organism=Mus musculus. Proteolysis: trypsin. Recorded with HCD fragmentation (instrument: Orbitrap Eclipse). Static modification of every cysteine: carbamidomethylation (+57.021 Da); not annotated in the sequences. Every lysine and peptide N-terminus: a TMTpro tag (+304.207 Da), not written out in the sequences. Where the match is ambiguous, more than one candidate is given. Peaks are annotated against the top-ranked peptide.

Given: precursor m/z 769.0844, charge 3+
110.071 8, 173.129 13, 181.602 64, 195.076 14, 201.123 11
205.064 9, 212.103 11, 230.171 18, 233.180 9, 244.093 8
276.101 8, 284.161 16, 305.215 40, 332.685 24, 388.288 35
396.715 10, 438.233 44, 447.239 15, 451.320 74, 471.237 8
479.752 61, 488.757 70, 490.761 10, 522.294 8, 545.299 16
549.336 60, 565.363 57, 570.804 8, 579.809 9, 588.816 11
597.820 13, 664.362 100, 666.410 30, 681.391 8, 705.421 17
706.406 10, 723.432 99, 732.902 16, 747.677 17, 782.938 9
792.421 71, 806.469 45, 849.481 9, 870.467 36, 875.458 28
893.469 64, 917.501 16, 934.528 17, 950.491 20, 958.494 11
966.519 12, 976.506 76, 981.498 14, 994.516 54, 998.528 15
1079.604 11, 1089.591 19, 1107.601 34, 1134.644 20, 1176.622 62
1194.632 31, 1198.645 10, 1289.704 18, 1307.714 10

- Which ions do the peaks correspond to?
  b3+ at 664.362; y4+ at 723.432; b6-H2O+ at 976.506; y1+ at 451.320; b4+ at 792.421; b5+ at 893.469; b8-H2O+ at 1176.622; b2+ at 549.336; y2+ at 565.363; b6+ at 994.516; y5-CH4SO+ at 806.469; cleaved tag at 305.215; y5+ at 870.467; b7+ at 1107.601; b8+ at 1194.632; y3+ at 666.410; b5-H2O+ at 875.458; y8-CH4SO+ at 1134.644; b7-H2O+ at 1089.591; b9-H2O+ at 1289.704; y4-H2O+ at 705.421; y6-CH4SO+ at 934.528; y6+ at 998.528; y6-NH3+ at 981.498; IS-CO internal at 173.129; a6+ at 966.519; a7+ at 1079.604; IS internal at 201.123; y6-H2O++ at 490.761; y8+ at 1198.645; b9+ at 1307.714; y4-NH3+ at 706.406; M(ox)G internal at 205.064; QM(ox) internal at 276.101; DQ internal at 244.093

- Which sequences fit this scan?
  PFDQTTISLQM(ox)GTNK (0.99)

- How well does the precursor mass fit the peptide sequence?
  The computed m/z is 769.0833; the error is therefore +1.4 ppm.

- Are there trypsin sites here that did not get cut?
  Missed sites: 0.

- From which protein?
  Calponin-3 (Cnn3, Q9DAW9), residues 198 to 212.

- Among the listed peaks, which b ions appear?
  b2, b3, b4, b5, b6, b7, b8 and b9.